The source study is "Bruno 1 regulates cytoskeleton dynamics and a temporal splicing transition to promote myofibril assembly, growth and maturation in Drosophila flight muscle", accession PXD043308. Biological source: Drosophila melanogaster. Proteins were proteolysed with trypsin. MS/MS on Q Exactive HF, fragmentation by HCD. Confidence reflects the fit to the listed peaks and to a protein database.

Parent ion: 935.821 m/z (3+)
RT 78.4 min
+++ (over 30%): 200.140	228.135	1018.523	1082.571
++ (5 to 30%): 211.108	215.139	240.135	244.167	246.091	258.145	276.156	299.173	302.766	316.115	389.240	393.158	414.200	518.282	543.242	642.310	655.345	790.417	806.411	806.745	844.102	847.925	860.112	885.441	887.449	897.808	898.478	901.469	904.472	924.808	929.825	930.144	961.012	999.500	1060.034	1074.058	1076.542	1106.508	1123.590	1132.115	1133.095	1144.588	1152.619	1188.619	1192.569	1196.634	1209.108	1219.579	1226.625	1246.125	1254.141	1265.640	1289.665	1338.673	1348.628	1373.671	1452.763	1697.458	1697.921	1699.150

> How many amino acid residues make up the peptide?
Peptide length = 25 residues.

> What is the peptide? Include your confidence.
{"NLADEVKDLLDQIGEGGRNIHEIEK": 0.99}

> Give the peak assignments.
276.16 is y2+, 389.24 is y3+, 518.28 is y4+, 655.35 is y5+, 1152.62 is y10+, 1338.67 is y12+, 790.42 is y14++, 847.93 is y15++, 904.47 is y16++, 961.01 is y17++, 1018.52 is y18++, 1082.57 is y19++, 1132.12 is y20++, 1196.63 is y21++, 1254.14 is y22++, 1289.67 is y23++, 860.11 is y23+++, 897.81 is y24+++, 228.14 is b2+, 299.17 is b3+, 414.20 is b4+, 543.24 is b5+, 642.31 is b6+, 885.44 is b8+, 1226.63 is b11+, 1144.59 is b21++, 1209.11 is b22++, 1265.64 is b23++, 258.15 is y2-H2O+, 1074.06 is y19-NH3++, 1123.59 is y20-NH3++, 211.11 is b2-NH3+, 200.14 is a2+, 929.83 is parent-H2O+++, 930.14 is parent-NH3+++, 316.12 is int. ADE